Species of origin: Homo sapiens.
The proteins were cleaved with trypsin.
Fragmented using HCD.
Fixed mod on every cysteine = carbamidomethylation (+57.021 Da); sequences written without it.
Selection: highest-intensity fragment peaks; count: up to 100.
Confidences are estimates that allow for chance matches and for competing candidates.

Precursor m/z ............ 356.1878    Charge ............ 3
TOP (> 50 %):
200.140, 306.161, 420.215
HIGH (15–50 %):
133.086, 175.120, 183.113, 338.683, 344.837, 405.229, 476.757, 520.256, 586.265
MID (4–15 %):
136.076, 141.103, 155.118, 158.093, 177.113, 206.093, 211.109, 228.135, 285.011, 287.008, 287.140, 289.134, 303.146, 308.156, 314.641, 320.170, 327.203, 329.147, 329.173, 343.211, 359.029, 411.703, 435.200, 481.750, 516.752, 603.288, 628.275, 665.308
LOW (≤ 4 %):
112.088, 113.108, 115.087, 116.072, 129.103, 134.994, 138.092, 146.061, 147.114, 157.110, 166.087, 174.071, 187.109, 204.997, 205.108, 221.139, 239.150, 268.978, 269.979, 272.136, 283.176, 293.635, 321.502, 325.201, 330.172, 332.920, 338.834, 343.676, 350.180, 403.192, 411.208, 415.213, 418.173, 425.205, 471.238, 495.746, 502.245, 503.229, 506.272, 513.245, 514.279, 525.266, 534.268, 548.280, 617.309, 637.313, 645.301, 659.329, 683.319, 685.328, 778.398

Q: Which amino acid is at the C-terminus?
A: Arginine, symbol R.

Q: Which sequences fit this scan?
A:
1. NLYRDVMR [0.98]

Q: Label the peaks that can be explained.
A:
m/z 112.088: immonium R-17
m/z 136.076: immonium Y
m/z 157.110: y1-18
m/z 158.093: y1-17
m/z 175.120: y1
m/z 200.140: a2
m/z 211.109: b2-17
m/z 228.135: b2
m/z 272.136: internal RD
m/z 289.134: y2-17
m/z 306.161: y2
m/z 330.172: y5-17^2+
m/z 338.683: y5^2+
m/z 405.229: y3
m/z 411.208: y6-18^2+
m/z 411.703: y6-17^2+
m/z 420.215: y6^2+
m/z 435.200: internal YRD
m/z 476.757: y7^2+
m/z 502.245: y4-18
m/z 503.229: y4-17
m/z 520.256: y4
m/z 534.268: internal YRDV
m/z 645.301: b5-17
m/z 659.329: y5-17